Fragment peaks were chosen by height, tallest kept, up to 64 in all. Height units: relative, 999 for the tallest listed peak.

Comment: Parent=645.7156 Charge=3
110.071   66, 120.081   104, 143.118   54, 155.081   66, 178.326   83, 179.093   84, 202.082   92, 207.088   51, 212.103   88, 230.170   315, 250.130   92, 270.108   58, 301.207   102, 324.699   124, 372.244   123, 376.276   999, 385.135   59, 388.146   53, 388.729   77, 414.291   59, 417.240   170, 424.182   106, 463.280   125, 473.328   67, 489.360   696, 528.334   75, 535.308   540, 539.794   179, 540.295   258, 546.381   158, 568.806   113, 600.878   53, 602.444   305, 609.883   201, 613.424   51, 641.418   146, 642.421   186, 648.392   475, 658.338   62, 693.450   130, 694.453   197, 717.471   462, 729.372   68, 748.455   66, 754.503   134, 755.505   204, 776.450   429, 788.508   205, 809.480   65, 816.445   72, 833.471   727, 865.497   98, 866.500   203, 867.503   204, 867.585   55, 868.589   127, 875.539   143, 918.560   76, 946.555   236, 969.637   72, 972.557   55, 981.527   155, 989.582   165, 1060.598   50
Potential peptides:
- (+229.16)-AAYLQGLNSADLLK(+229.16) (confident)
PTMs: a TMT 6/10/11-plex tag on the N-terminus and a TMT 6/10/11-plex tag on K14 | Formula: C82[13C]8H149N19[15N]2O25 | Theoretical neutral mass: 1934.1243 Da | Precursor mass error: +0.4 ppm | Explained intensity: 57% | Taxon: Mus musculus | Observed mass: 1934.125 Da
Ions assigned:
* 376.276 = y1
* 833.471 = b6
* 489.360 = y2
* 535.308 = b3
* 648.392 = b4
* 717.471 = y4
* 776.450 = b5
* 230.170 = whole tag
* 602.444 = y3
* 946.555 = b7
* 788.508 = y5
* 989.582 = y7
* 875.539 = y6
* 372.244 = b2
* 301.207 = b1
* 202.082 = internal-NS
* 918.560 = a7
* 816.445 = b6-NH3
* 748.455 = a5
* 972.557 = y7-NH3
* 388.146 = internal-NSAD
* 1060.598 = b8

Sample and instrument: The material is from Mus musculus. Sample conditions: strain: C57BL/6J; material: quadriceps muscle; extract: TiO2 phosphopeptide enrichment (acetyl-lysine flow-through); sex: male; mixed groups: young, aged, aged + Corylin, pooled reference. Enzymatic digestion was performed using trypsin. What were the spectra measured on? Orbitrap Fusion Lumos.